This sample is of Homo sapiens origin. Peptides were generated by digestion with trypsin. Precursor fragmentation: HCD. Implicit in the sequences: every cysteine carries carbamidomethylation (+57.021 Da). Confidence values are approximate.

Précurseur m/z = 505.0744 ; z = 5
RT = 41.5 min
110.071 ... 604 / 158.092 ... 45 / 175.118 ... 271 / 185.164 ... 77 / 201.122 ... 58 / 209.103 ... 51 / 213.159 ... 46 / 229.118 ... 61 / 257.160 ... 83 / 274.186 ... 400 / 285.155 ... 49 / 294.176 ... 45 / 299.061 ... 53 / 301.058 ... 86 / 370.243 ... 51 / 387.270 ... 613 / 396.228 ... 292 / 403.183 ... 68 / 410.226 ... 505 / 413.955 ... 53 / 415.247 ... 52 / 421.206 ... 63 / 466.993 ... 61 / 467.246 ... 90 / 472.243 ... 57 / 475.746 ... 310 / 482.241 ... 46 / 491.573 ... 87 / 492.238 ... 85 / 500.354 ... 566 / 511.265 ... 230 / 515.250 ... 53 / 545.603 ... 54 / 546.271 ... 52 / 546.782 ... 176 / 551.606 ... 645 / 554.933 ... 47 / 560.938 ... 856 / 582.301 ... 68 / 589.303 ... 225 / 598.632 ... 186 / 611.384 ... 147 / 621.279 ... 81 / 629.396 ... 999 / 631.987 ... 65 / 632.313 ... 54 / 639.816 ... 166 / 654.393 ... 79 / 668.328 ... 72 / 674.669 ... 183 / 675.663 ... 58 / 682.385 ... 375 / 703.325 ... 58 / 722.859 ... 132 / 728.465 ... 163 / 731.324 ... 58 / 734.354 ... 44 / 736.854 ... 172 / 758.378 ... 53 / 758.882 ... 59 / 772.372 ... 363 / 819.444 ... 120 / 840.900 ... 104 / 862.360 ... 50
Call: VDRTPLHMAAADGHAHIVELLVR
ID confidence: 99%
Alternative assignments: none in contention
PTMs: none | Chemical formula: C110H181N35O31S | Theoretical neutral mass: 2520.3383 Da | Mass error: -1.1 ppm | Cleavages seen: 18 of 22 | Protein: GA-binding protein subunit beta-2 (GABPB2, Q8TAK5) | Protein positions: 70-92 | Residues the ladder does not order: V1-P5
Annotation:
175.118 → y1
274.186 → y2
387.270 → y3
500.354 → y4
629.396 → y5
728.465 → y6
415.247 → y11³⁺
285.155 → b5²⁺
682.385 → b6
819.444 → b7
410.226 → b7²⁺
475.746 → b8²⁺
511.265 → b9²⁺
546.782 → b10²⁺
582.301 → b11²⁺
639.816 → b12²⁺
668.328 → b13²⁺
736.854 → b14²⁺
491.573 → b14³⁺
772.372 → b15²⁺
515.250 → b15³⁺
840.900 → b16²⁺
560.938 → b16³⁺
598.632 → b17³⁺
674.669 → b19³⁺
158.092 → y1-NH3
257.160 → y2-NH3
370.243 → y3-NH3
611.384 → y5-H2O
654.393 → a6
185.164 → internal-IV-CO
201.122 → internal-VE-CO
209.103 → internal-HA
213.159 → internal-IV
229.118 → internal-VE
403.183 → internal-GHAH
110.071 → imm(H)